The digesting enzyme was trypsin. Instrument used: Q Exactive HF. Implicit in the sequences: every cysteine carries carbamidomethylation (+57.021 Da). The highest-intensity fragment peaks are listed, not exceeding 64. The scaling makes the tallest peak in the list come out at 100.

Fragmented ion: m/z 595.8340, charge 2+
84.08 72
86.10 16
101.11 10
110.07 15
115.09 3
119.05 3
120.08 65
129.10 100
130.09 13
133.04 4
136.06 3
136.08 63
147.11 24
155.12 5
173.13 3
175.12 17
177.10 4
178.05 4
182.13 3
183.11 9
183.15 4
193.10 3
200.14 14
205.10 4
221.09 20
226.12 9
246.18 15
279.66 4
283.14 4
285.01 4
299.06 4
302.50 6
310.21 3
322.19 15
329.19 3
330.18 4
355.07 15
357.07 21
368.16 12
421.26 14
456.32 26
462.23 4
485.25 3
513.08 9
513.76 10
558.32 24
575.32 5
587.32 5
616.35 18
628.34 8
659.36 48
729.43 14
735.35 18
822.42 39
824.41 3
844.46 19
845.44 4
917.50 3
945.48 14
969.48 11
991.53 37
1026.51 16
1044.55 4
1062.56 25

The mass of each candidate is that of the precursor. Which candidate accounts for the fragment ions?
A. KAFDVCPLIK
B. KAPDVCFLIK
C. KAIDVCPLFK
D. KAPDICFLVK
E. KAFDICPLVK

E; KAFDICPLVK.

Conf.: almost certain, 99%
Peak labels: {"84.08": "imm. K-NH3", "86.10": "imm. L/I", "101.11": "a1", "120.08": "imm. F", "129.10": "y1-H2O", "130.09": "y1-NH3", "133.04": "imm. C(cam)", "147.11": "y1", "182.13": "b2-H2O", "183.11": "b2-NH3", "200.14": "b2", "246.18": "y2", "310.21": "int. PLV", "329.19": "b3-H2O", "330.18": "b3-NH3", "456.32": "y4", "462.23": "b4", "575.32": "b5", "587.32": "parent-NH3++", "616.35": "y5", "729.43": "y6", "735.35": "b6", "844.46": "y7", "945.48": "b8", "991.53": "y8", "1044.55": "b9", "1062.56": "y9"}
Apparently also in the isolation window: YGFYTHVFR (2+), giving y1 175.12, b2 221.09, y2 322.19, y3 421.26, y4 558.32, y5 659.36, y6 822.42, y7 969.48, y8 1026.51